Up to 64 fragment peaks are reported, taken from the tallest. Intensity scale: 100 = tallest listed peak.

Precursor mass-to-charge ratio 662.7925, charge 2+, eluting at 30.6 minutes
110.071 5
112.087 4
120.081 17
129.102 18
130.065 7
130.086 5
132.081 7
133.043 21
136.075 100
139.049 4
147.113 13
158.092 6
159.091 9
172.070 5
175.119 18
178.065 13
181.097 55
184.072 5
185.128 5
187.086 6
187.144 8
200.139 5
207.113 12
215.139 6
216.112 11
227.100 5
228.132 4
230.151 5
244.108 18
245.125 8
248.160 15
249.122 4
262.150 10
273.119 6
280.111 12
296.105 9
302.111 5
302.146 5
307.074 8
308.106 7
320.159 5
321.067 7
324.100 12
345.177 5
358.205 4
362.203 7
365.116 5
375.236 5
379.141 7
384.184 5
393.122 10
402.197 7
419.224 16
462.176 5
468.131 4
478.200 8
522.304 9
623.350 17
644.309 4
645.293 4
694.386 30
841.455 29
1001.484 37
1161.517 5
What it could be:
#1 YC[Carbamidomethyl]C[Carbamidomethyl]FATFISR, probability 0.99
Modified residues: carbamidomethylation on C2 and carbamidomethylation on C3; Molecular formula: C59H85N15O16S2; Calculated mass: 1323.5740 Da; Mass error: -2.7 ppm; Share of listed intensity explained: 52%; Backbone bonds with an ion: 9 of 9; Species: Plasmodium falciparum; Residues the ladder does not order: none
Ions assigned: 175.119 is y1, 262.150 is y2, 375.236 is y3, 522.304 is y4, 623.350 is y5, 694.386 is y6, 841.455 is y7, 1001.484 is y8, 1161.517 is y9, 324.100 is b2, 158.092 is y1-NH3, 245.125 is y2-NH3, 358.205 is y3-NH3, 296.105 is a2, 249.122 is TF internal, 280.111 is C[Carbamidomethyl]F-CO internal, 308.106 is C[Carbamidomethyl]F internal, 320.159 is FAT internal, 321.067 is C[Carbamidomethyl]C[Carbamidomethyl] internal, 379.141 is C[Carbamidomethyl]FA internal, 112.087 is immonium R-NH3, 120.081 is immonium F, 133.043 is immonium C(cam), 136.075 is immonium Y

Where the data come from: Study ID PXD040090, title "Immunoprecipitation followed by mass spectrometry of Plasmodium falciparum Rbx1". The material is from Plasmodium falciparum 3D7. The sample: genotype: episomal PfRbx1-myc expression; treatment: Myc-Trap immunoprecipitation; extract: anti-Myc immunoprecipitate eluate. The digestion used trypsin. The spectra come from Q Exactive HF, and fragmentation was by HCD.